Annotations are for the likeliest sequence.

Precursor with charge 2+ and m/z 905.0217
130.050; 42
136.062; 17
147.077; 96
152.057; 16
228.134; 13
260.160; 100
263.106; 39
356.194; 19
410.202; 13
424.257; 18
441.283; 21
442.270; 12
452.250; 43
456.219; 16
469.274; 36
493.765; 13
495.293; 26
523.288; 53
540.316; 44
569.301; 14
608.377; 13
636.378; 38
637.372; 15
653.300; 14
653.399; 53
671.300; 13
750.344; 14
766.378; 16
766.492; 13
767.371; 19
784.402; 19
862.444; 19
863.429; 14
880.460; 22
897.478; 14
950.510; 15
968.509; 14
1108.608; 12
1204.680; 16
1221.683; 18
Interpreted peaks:
| m/z | ion |
|---|---|
| 260.160 | y2 |
| 147.077 | y1 |
| 523.288 | b6-NH3 |
| 653.399 | b7 |
| 540.316 | b6 |
| 452.250 | b5-NH3 |
| 130.050 | y1-NH3 |
| 636.378 | b7-NH3 |
| 469.274 | b5 |
| 441.283 | a5 |
| 356.194 | b4 |
| 1221.683 | b12 |
| 456.219 | internal LNNN |
| 1204.680 | b12-NH3 |
| 766.492 | b8 |
| 228.134 | internal NI |
| 442.270 | internal LNTL |
| 1108.608 | b11 |
Assignment: GLANIAILNNNLNTLIQ (very high, 99%)
Mods: none | Elemental formula: C79H137N23O25 | Calculated mass: 1808.0156 Da | Precursor mass error: +7.3 ppm | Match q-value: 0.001 | Protein's organism: Homo sapiens | Measured neutral mass: 1808.029 Da | Residues the ladder does not order: G1-N4, N13-L15

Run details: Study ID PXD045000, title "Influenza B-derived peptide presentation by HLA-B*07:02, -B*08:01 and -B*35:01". The sample was sourced from Homo sapiens. The sample: strain: C1R.B*35:01; material: B-lymphoblastoid cells; genotype: transfected with HLA-B*35:01; treatment: uninfected; extract: HLA class I peptides immunopurified with W6/32 antibody; fraction: pool 4. Undigested sample; no protease applied. What were the spectra measured on? Q Exactive.